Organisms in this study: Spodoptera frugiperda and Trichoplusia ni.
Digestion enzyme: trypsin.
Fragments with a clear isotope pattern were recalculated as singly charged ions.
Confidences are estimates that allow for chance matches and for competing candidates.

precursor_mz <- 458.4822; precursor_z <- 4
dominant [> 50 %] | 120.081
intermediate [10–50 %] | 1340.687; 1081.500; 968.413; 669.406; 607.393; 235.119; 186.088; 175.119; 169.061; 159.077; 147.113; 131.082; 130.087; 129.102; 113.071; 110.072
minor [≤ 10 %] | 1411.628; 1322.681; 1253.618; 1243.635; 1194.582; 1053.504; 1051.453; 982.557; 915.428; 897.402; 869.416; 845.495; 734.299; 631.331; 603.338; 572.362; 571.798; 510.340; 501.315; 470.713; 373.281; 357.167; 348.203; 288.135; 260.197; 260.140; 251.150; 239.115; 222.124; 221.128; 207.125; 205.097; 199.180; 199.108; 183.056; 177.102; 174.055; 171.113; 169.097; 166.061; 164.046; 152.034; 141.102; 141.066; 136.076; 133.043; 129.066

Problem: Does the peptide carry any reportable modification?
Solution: Yes. Mods: carbamidomethylation on C8.

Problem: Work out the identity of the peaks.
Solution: 110.072 is H immonium; 120.081 is F immonium; 129.102 is y1-H2O; 130.087 is y1-NH3; 131.082 is a2; 133.043 is C(cam) immonium; 141.066 is b2-H2O; 147.113 is y1; 159.077 is b2; 171.113 is PT-CO internal; 177.102 is FG-CO internal; 186.088 is GQ internal; 199.108 is PT internal; 205.097 is FG internal; 207.125 is HP-CO internal; 235.119 is HP internal; 239.115 is HT internal; 251.150 is HL internal; 260.197 is y2; 288.135 is b3-H2O; 348.203 is PHL internal; 373.281 is y3; 510.340 is y4; 571.798 is y9++; 607.393 is y5; 734.299 is PTC[Carbamidomethyl]HTH internal; 845.495 is y7; 968.413 is b9-H2O; 982.557 is y8; 1243.635 is y10; 1322.681 is y11-H2O; 1340.687 is y11

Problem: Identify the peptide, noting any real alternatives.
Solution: GTFGQPTC[Carbamidomethyl]HTHPHLIK
Reliability: 99%
Other possibilities: none

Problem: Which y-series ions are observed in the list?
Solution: y1, y2, y3, y4, y5, y7, y8, y9, y10 and y11.